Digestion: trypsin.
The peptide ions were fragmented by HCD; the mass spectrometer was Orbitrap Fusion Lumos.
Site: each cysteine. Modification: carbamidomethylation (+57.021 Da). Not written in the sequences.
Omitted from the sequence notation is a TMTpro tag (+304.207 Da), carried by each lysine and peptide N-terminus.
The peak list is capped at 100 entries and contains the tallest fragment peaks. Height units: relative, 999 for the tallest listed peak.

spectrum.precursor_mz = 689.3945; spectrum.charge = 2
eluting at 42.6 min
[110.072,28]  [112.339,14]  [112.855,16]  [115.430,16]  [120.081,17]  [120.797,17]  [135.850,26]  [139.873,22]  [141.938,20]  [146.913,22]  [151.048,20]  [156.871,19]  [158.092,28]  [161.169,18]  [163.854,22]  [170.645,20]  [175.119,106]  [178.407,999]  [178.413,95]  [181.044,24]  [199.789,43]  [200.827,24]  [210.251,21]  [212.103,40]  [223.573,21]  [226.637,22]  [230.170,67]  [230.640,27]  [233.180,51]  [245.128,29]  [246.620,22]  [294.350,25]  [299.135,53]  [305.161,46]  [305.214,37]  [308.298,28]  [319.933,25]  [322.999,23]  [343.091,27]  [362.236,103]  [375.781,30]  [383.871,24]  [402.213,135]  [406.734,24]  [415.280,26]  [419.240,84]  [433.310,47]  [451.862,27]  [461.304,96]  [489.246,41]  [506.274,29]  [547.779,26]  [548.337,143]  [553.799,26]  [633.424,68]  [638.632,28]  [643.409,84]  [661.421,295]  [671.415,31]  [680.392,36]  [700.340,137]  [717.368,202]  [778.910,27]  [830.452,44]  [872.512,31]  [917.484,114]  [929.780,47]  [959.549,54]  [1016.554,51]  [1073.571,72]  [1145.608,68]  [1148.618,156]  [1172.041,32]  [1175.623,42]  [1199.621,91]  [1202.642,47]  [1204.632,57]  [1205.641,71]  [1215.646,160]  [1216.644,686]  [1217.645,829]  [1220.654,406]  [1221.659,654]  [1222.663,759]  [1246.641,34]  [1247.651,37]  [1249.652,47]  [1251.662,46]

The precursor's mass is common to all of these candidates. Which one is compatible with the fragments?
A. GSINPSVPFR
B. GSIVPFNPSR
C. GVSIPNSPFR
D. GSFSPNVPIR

Answer: C (GVSIPNSPFR). Tally of matched b and y ions: 5 for A, 5 for B, 13 for C and 3 for D.

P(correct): 99%
Identified fragments: 175.119: y1, 419.240: y3, 506.274: y4, 717.368: y6, 830.452: y7, 917.484: y8, 1016.554: y9, 362.236: b1, 461.304: b2, 548.337: b3, 661.421: b4, 872.512: b6, 959.549: b7, 158.092: y1-NH3, 305.161: y2-NH3, 402.213: y3-NH3, 489.246: y4-NH3, 700.340: y6-NH3, 643.409: b4-H2O, 433.310: a2, 633.424: a4, 680.392: p-H2O 2+, 299.135: internal-PNS, 120.081: imm F, 305.214: cleaved tag